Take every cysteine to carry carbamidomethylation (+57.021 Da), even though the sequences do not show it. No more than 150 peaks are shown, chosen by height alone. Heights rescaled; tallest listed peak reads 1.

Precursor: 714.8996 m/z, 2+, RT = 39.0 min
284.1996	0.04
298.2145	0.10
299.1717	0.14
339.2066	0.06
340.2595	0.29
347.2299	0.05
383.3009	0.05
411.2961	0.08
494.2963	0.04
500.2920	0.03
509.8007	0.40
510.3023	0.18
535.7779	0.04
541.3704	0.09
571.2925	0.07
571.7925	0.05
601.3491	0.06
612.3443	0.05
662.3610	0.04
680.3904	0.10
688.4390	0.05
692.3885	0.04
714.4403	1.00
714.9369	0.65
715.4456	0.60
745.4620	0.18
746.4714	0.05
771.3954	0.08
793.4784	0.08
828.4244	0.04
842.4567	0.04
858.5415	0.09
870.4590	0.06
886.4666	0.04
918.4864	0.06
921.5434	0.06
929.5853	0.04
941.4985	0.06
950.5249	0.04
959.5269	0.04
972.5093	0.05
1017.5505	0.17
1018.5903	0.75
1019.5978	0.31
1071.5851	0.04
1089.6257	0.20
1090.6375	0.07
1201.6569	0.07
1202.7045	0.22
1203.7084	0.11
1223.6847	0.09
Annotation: 347.2299 = y3 +LSK, 688.4390 = y6 +LLD, 918.4864 = y8 +DD, 1017.5505 = y9 +V, 1201.6569 = y11 +AI, 601.3491 = y11²⁺, 299.1717 = b3 +LNA, 494.2963 = b5-NH3, 950.5249 = b9-NH3
Matches: {"LNAIVDDLLDLSK": 0.90}
Modified residues: none
Calculated mass: 1427.7872 Da
Mass error: -1.8 ppm
Share of listed intensity explained: 9%
Bonds covered: 6 of 12
Neutral mass: 1427.785 Da
Order not fixed by the main ion series: L1-N2, L8-D10, L11-K13
Apparently also in the isolation window: LILAPQLSVFLSK (2+), giving 340.2595 = b3, 411.2961 = b4, 921.5434 = y8, 1018.5903 = y9

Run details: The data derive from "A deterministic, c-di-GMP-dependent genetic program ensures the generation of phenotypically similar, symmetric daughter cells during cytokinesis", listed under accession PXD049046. Organism: Myxococcus xanthus. Experimental condition: material: cells; treatment: biotin 100 µM and cephalexin 35 µg/ml; time: 4 h; medium: 1% CTT liquid medium; extract: streptavidin enrichment of biotinylated proteins, on-bead tryptic digest. Protease used: trypsin. Setup: Orbitrap Exploris 480, HCD.